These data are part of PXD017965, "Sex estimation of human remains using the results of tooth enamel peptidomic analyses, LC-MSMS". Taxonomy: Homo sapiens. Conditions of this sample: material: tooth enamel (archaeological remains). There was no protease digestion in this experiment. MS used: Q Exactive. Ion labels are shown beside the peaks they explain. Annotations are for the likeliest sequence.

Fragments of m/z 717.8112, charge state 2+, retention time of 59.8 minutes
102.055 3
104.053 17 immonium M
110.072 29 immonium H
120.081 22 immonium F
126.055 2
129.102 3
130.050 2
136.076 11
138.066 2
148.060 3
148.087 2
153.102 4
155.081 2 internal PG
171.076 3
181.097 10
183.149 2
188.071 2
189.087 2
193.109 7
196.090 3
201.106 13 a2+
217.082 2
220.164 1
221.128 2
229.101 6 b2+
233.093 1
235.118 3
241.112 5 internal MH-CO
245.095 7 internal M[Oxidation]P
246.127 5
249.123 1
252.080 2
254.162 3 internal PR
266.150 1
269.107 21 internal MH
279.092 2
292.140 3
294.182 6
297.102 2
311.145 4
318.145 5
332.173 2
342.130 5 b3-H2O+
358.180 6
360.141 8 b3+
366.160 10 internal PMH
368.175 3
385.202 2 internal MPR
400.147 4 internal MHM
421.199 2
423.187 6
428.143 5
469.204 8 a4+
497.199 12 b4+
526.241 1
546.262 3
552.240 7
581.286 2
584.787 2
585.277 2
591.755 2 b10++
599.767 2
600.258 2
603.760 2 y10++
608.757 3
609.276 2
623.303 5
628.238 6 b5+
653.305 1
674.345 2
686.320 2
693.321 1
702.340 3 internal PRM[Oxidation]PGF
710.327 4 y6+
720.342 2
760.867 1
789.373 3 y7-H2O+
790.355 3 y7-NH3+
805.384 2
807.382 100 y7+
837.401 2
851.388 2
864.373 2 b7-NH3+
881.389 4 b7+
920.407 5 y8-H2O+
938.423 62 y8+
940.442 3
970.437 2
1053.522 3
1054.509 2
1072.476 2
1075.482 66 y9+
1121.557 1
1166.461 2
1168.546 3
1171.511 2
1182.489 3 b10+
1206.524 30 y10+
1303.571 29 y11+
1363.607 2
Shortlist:
- MPMHMPRM[Oxidation]PGFS (confidence 0.70)
- MPMHMPRMP[Oxidation]GFS (confidence 0.30)
These differ only in where the modification sits.
Organism: Homo sapiens